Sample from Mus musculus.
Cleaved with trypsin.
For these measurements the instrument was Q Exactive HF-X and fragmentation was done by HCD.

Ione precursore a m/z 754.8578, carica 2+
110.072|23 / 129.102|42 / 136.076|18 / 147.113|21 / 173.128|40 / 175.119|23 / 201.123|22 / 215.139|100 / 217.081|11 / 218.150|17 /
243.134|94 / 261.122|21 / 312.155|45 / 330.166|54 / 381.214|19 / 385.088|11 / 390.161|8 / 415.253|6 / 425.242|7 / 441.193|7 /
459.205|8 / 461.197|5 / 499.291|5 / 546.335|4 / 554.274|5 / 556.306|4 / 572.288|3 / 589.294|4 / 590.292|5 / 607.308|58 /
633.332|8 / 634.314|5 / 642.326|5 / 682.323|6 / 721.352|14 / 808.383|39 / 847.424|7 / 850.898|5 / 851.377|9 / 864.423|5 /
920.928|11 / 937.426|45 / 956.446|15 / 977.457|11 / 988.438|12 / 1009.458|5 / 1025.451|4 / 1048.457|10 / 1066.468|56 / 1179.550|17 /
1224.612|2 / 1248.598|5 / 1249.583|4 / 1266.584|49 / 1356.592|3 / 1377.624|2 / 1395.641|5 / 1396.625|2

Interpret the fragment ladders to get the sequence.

The 2+ precursor ion, m/z 754.8578, has neutral mass 1507.701 Da.

y series (read from the C-terminus; start 19.018, water plus a proton):
y1 147.113: +128.095 = K
y2 218.150: +71.037 = A
y3 381.214: +163.064 = Y
y5 607.308: +226.094 = perhaps E + P (order unknown)
y6 721.352: +114.044 = N
y7 808.383: +87.031 = S
y8 937.426: +129.043 = E
y9 1066.468: +129.042 = E
y10 1179.550: +113.082 = L/I
y11 1266.584: +87.034 = S
MH+ - last y ion: 242.12 = perhaps E + L/I, or K + N (order unknown)

The b ions, taken from the N-terminus, build up from a proton (1.007):
b2 243.134: +242.127 = perhaps E + L/I, or K + N (order unknown)
b3 330.166: +87.032 = S
b5 572.288: +242.122 = perhaps E + L/I, or K + N (order unknown)

The steps fix [gap 242.127]SLEESN[gap 226.094]YAK, where a mass stands for residues that they leave open. L is written for L/I.

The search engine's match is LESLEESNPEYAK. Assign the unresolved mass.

LE accounts for the 242.127 gap (calc. 242.127).
PE accounts for the 226.094 gap (calc. 226.095).
The peptide's calculated mass is 1507.704 Da.

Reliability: 0.99
Peaks accounted for: 129.102 = y1-H2O+, 136.076 = imm Y, 147.113 = y1+, 201.123 = y2-NH3+, 215.139 = a2+, 217.081 = int. ES, 218.150 = y2+, 243.134 = b2+, 312.155 = b3-H2O+, 330.166 = b3+, 381.214 = y3+, 425.242 = b4-H2O+, 459.205 = int. ESLE, 572.288 = b5+, 589.294 = y5-H2O+, 607.308 = y5+, 721.352 = y6+, 808.383 = y7+, 937.426 = y8+, 1048.457 = y9-H2O+, 1066.468 = y9+, 1179.550 = y10+, 1266.584 = y11+, 1377.624 = y12-H2O+